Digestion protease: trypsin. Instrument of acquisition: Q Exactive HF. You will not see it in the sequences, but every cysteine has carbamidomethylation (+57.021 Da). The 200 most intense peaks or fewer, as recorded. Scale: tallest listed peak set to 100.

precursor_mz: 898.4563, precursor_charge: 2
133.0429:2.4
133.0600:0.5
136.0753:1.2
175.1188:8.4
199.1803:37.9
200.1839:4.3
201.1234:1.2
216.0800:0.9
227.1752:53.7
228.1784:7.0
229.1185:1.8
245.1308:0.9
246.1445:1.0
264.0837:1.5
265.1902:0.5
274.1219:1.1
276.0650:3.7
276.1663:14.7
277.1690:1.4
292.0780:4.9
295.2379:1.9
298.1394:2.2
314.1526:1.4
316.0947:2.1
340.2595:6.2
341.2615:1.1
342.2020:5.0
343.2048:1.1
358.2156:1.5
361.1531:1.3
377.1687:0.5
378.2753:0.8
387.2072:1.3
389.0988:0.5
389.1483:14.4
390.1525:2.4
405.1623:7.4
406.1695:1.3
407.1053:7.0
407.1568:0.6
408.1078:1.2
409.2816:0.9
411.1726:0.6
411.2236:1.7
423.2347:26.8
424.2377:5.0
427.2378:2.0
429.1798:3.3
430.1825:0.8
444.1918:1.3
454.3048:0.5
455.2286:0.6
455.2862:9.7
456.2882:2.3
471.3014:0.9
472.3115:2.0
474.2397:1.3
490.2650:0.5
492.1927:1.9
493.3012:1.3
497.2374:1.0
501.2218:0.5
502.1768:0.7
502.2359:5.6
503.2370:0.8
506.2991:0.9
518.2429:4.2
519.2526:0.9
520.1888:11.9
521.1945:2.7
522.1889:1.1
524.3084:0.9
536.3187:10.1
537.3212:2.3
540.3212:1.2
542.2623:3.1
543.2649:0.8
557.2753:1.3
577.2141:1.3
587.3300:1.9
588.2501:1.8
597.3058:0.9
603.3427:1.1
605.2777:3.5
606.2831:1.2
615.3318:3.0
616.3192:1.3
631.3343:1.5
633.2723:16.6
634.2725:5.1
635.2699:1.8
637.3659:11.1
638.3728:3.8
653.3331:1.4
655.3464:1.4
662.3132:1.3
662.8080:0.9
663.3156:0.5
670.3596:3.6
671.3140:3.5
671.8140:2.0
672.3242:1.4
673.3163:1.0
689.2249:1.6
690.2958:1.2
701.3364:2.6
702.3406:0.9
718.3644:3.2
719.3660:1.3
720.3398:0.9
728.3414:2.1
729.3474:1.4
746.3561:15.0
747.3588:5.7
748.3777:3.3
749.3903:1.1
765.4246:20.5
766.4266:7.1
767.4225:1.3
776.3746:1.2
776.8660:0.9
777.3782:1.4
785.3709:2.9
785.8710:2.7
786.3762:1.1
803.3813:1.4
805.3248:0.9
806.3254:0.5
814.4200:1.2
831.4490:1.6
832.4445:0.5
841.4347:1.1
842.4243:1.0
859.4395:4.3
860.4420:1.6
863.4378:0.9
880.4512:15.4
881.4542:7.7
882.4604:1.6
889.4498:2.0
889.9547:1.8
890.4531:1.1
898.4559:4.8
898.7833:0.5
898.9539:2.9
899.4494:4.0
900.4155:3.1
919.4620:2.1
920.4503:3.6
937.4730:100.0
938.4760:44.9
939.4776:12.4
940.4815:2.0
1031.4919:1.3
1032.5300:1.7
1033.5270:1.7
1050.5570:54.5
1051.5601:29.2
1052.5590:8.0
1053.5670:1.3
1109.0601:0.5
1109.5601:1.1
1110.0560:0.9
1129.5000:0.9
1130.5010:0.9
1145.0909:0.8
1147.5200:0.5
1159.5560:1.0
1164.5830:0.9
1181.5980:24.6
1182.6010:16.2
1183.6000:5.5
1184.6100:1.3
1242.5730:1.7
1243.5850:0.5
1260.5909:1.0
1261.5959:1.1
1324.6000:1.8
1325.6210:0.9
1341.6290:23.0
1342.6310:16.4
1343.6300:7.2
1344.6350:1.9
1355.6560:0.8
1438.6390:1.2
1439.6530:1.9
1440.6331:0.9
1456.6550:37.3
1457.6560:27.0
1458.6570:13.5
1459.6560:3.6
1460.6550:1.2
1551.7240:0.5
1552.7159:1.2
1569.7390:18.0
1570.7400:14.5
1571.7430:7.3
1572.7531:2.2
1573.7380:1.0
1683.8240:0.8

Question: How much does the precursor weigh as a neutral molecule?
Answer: Computed: 1794.898 Da. Method: (m/z − 1.00728) × 2.

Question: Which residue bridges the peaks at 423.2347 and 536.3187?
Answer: The gap comes to 113.0840. The residue that fits is leucine or isoleucine (L/I), residue mass 113.0841.

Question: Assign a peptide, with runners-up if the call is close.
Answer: LLLDCMLGDQTLFTR
Confidence: confident, 99%

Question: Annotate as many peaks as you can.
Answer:
y(1) +R 175.1188
y(2) +T 276.1663
y(3) +F 423.2347
y(4) +L 536.3187
y(5) +T 637.3659
y(6) +Q 765.4246
y(7) +D 880.4512
y(8) +G 937.4730
y(9) +L 1050.5570
y(10) +M 1181.5980
y(11) +C 1341.6290
y(11)++ 671.3140
y(12) +D 1456.6550
y(13) +L 1569.7390
y(13)++ 785.3709
b(2) +LL 227.1752
b(3) +L 340.2595
b(4) +D 455.2862
b(6) +CM 746.3561
b(7) +L 859.4395
b(9) +GD 1031.4919
b(10) +Q 1159.5560
b(11) +T 1260.5909
y(8)-H2O 919.4620
y(8)-NH3 920.4503
y(9)-NH3 1033.5270
y(11)-NH3 1324.6000
y(11)-H2O++ 662.3132
y(12)-H2O 1438.6390
y(13)-H2O 1551.7240
y(13)-NH3 1552.7159
y(13)-H2O++ 776.3746
y(13)-NH3++ 776.8660
b(5)-H2O 597.3058
b(6)-H2O 728.3414
b(7)-H2O 841.4347
a(2) 199.1803
a(6) 718.3644
a(7) 831.4490
parent-H2O++ 889.4498
parent++ 898.4559
internal LD-CO 201.1234
internal LD 229.1185
internal ML 245.1308
internal CM-CO 264.0837
internal DC 276.0650
internal CM 292.0780
internal LLD 342.2020
internal LDC 389.1483
internal CML 405.1623
internal DCM 407.1053
internal QTLF 490.2650
internal LLDC 502.2359
internal LDCM 520.1888
imm. C(cam) 133.0429
a(2) isotope 200.1839
b(2) isotope 228.1784
y(2) isotope 277.1690
b(3) isotope 341.2615
internal LLD isotope 343.2048
internal LDC isotope 390.1525
internal CML isotope 406.1695
internal DCM isotope 408.1078
y(3) isotope 424.2377
b(4) isotope 456.2882
internal LLDC isotope 503.2370
internal LDCM isotope 521.1945
y(4) isotope 537.3212
y(5) isotope 638.3728
y(11)++ isotope 671.8140
a(6) isotope 719.3660
b(6)-H2O isotope 729.3474
b(6) isotope 747.3588
y(6) isotope 766.4266
y(13)++ isotope 785.8710
y(13)++ 2nd isotope 786.3762
b(7) isotope 860.4420
y(7) isotope 881.4542
y(7) 2nd isotope 882.4604
parent-H2O++ isotope 889.9547
parent-H2O++ 2nd isotope 890.4531
parent++ isotope 898.9539
parent++ 2nd isotope 899.4494
y(8) isotope 938.4760
y(8) 2nd isotope 939.4776
y(8) 3rd isotope 940.4815
y(9) isotope 1051.5601
y(9) 2nd isotope 1052.5590
y(9) 3rd isotope 1053.5670
y(10) isotope 1182.6010
y(10) 2nd isotope 1183.6000
y(10) 3rd isotope 1184.6100
b(11) isotope 1261.5959
y(11) isotope 1342.6310
y(11) 2nd isotope 1343.6300
y(11) 3rd isotope 1344.6350
y(12)-H2O isotope 1439.6530
y(12) isotope 1457.6560
y(12) 2nd isotope 1458.6570
y(12) 3rd isotope 1459.6560
y(13) isotope 1570.7400
y(13) 2nd isotope 1571.7430
y(13) 3rd isotope 1572.7531

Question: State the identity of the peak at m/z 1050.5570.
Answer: The peak at m/z 1050.5570 is assigned to y(9), which represents the last 9 residues (LGDQTLFTR), charge 1+.

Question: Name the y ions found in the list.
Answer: y1, y2, y3, y4, y5, y6, y7, y8, y9, y10, y11, y12 and y13.